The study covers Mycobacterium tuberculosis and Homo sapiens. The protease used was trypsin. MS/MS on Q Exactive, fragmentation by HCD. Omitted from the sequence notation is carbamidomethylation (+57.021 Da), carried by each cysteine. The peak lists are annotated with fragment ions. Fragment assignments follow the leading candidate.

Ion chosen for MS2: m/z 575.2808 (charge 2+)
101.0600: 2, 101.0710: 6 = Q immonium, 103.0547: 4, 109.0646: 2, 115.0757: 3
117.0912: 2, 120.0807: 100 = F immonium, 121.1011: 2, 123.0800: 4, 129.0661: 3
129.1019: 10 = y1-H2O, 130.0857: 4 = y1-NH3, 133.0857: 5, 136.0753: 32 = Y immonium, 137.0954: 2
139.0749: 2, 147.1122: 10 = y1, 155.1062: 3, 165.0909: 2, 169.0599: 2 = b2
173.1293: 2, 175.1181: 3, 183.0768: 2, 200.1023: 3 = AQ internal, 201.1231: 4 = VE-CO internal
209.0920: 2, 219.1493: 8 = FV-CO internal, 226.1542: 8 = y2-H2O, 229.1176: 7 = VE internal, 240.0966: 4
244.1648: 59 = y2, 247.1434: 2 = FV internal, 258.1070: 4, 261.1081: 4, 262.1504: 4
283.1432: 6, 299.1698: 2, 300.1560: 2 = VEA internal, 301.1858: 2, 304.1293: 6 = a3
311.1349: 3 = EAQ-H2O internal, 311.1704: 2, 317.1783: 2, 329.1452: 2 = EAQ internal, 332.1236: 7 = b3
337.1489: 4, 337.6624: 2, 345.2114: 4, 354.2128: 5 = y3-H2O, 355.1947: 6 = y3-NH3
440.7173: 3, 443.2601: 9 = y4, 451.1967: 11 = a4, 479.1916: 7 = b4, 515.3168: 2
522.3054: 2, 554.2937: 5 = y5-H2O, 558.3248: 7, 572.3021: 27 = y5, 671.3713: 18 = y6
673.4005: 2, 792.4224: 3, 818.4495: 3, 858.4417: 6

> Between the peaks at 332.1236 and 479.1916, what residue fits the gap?
gap=147.0680; residue=phenylalanine (F); residue mass=147.0684

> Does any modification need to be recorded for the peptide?
Reportable modification: yes; cyclisation to pyroglutamate on the N-terminus.

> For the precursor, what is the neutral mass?
1148.547 Da, i.e. (m/z − 1.00728) × 2.

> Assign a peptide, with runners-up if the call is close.
(-17.03)-QGYFVEAQPK
Confidence: 99%